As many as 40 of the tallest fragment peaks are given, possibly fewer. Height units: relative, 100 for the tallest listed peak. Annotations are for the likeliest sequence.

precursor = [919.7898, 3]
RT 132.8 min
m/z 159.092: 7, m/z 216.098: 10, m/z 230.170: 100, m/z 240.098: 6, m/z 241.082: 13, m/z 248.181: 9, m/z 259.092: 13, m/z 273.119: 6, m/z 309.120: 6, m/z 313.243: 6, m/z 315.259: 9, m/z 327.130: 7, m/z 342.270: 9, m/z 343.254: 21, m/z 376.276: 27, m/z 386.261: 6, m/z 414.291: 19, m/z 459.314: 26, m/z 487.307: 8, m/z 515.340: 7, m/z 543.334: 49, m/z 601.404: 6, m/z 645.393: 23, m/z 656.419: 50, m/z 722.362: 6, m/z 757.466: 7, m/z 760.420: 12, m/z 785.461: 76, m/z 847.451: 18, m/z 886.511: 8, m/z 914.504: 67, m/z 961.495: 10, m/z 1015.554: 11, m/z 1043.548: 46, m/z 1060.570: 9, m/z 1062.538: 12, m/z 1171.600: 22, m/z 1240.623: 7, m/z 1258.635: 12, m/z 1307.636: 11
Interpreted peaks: 376.28 = y(1) +K(tmt); 343.25 = b(1) +(tmt)-I; 414.29 = b(2) +A; 543.33 = b(3) +E; 656.42 = b(4) +L; 785.46 = b(5) +E; 914.50 = b(6) +E; 1043.55 = b(7) +E; 1171.60 = b(8) +Q; 1258.64 = b(9) +S; 459.31 = y(2)-CH4SO; 645.39 = y(3)-CH4SO; 760.42 = y(4)-CH4SO; 847.45 = y(5)-CH4SO; 961.50 = y(6)-CH4SO; 1062.54 = y(7)-CH4SO; 1307.64 = y(10)-CH4SO; 1240.62 = b(9)-H2O; 315.26 = a(1); 515.34 = a(3); 757.47 = a(5); 886.51 = a(6); 1015.55 = a(7); 216.10 = int. QS; 241.08 = int. EE-H2O; 259.09 = int. EE; 273.12 = int. SQG; 159.09 = Imm-W; 230.17 = intact tag
Potential peptides:
1. (tmt)-IAELEEEQSQGSTTNSDWM(ox)K(tmt): 0.85
2. something else: 0.15
Elemental formula: C110[13C]8H187N27[15N]2O44S | Monoisotopic mass: 2756.3217 Da | Precursor mass error: +9.4 ppm | Bonds covered: 10 of 19 | Source protein: Microtubule-associated protein 1B (MAP1B, P46821) | Protein's organism: Homo sapiens | Measured neutral mass: 2756.348 Da

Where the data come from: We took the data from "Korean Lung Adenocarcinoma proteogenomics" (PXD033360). The sample was obtained from Homo sapiens. Digest: trypsin. The measurements used Q Exactive as the mass spectrometer and HCD for fragmentation.